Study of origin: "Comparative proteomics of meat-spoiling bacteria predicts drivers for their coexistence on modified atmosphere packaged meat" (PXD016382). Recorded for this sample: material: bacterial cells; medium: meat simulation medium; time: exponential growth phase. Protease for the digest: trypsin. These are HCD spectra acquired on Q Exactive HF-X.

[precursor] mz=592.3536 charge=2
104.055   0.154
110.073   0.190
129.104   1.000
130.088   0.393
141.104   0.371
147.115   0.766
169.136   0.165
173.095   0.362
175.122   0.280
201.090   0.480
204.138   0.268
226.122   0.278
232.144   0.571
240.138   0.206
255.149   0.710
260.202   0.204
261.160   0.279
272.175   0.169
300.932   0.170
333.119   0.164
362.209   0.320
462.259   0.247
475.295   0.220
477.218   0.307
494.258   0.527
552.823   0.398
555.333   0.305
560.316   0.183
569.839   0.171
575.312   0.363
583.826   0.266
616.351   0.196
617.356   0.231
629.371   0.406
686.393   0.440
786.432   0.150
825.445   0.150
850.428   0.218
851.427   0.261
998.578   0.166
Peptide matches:
#1 [+57.0215]-KGVNVPNASIK	doubtful
Labelled peaks: y1 at 147.115; y2 at 260.202; y6 at 629.371; y10 at 998.578; b5 at 555.333; y1-H2O at 129.104; y1-NH3 at 130.088; b2-NH3 at 226.122